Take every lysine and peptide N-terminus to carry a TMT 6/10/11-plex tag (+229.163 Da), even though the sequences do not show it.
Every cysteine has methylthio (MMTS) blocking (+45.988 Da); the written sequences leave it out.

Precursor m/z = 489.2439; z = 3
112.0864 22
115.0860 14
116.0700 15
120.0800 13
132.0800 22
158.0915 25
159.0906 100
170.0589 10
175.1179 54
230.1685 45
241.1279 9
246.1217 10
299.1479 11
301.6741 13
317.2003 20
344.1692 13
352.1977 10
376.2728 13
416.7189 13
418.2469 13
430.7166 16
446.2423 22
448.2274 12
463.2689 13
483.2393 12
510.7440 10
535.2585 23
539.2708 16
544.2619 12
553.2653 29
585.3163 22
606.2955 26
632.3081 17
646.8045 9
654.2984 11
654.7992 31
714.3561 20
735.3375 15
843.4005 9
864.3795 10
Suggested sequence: SEREEASSWR
Estimated probability: 0.99
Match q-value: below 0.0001; Observed mass: 1464.710 Da; Order taken from the database: none
Ion assignments: {"112.0864": "Imm-R-NH3", "158.0915": "y1-NH3", "159.0906": "Imm-W", "175.1179": "y1", "230.1685": "tag ion", "301.6741": "b3(2+)", "317.2003": "b1", "344.1692": "y2-NH3", "418.2469": "a2", "430.7166": "b5(2+)", "446.2423": "b2", "448.2274": "y3", "483.2393": "precursor-H2O(3+)", "510.7440": "y8(2+)", "535.2585": "y4", "544.2619": "b8-H2O(2+)", "553.2653": "b8(2+)", "585.3163": "b3-NH3", "606.2955": "y5", "714.3561": "b4-NH3", "735.3375": "y6", "843.4005": "b5-NH3", "864.3795": "y7"}

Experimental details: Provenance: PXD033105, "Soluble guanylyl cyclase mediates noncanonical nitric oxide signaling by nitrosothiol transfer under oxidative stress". Organisms in this study: Mus musculus and Rattus norvegicus. Cleaved with trypsin. The mass spectrometer used for acquisition was Q Exactive HF.